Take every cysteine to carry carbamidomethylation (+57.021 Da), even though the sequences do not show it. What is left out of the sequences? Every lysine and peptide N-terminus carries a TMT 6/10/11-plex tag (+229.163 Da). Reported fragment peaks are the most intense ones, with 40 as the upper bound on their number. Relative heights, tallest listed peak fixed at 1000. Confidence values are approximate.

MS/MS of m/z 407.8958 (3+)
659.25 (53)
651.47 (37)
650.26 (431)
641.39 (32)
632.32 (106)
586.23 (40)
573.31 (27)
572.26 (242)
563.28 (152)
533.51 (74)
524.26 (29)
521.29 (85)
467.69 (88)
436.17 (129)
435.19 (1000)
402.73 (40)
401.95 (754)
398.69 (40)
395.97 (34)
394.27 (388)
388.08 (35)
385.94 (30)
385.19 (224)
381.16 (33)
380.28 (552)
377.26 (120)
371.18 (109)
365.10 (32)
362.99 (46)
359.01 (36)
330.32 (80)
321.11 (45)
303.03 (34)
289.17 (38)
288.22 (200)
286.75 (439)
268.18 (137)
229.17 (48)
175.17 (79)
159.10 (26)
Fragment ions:
y1	175.17
y2	288.22
y3	435.19
y4	572.26
y4^2	286.75
y5	659.25
y5^2	330.32
b1	377.26
b2	563.28
b3	650.26
b4^2	394.27
b5^2	467.69
b6^2	524.26
b3-18	632.32
b4-18^2	385.19
precursor-18^3	401.95
Imm-W	159.10
y3 iso1	436.17
y4 iso1	573.31
Leading candidate: FWSHFLR - 0.99
Precursor error: -0.1 ppm
Explained intensity: 75%
Bonds covered: 6 of 6
Organism: Paratrimastix pyriformis
Observed mass: 1220.666 Da
Order not shown by the fragments: none

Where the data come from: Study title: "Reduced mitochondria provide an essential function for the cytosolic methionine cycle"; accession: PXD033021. organism=Paratrimastix pyriformis. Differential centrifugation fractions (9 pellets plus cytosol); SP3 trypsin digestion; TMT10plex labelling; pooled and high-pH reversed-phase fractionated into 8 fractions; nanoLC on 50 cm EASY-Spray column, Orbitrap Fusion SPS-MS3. Enzymatic digestion was performed using trypsin. Instrument: Orbitrap Fusion, CID. MS2 resolution: low (0.5 m/z tolerance).